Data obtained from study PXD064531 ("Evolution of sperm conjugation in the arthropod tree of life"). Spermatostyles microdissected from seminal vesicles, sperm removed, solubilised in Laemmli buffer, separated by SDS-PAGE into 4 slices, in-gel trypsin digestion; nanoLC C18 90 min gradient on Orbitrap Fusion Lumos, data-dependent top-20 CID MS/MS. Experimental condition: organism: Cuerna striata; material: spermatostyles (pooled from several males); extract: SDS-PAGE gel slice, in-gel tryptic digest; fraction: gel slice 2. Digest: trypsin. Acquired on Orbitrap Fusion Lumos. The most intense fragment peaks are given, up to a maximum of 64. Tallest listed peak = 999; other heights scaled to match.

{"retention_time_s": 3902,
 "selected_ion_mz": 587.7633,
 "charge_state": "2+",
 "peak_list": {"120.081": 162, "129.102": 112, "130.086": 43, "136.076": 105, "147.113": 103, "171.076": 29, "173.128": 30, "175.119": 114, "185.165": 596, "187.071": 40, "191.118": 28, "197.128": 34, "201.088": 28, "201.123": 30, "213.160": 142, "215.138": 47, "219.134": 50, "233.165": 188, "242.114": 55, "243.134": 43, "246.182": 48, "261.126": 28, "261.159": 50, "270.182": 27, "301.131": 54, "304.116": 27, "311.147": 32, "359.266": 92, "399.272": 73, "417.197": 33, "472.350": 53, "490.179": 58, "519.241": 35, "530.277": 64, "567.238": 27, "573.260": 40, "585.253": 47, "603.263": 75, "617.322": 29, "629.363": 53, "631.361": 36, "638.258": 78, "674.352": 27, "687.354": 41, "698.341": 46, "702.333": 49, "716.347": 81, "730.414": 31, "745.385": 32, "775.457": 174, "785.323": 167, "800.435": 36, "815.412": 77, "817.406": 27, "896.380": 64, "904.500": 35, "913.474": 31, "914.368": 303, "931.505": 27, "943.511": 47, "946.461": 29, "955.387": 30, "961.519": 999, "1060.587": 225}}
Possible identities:
  FIEFSTC(+57.02)DR | almost certain
Modifications: carbamidomethylation on C7; Precursor error: -0.4 ppm; Intensity explained: 19%; Bond coverage: 4 of 8; Measured neutral mass: 1173.512 Da
Marked peaks: y7 (914.37) | a2 (233.17) | y6 (785.32) | imm F (120.08) | y1 (175.12) | y5 (638.26) | b2 (261.16)
Probably co-isolated: IVGESSEILVK/2 at m/z 587.34, with y1 (147.11) | b2 (213.16) | y2 (246.18) | b3 (270.18) | y3 (359.27) | y4 (472.35) | b7 (702.33) | y7 (775.46) | b8 (815.41) | y8 (904.50) | y9 (961.52) | y10 (1060.59)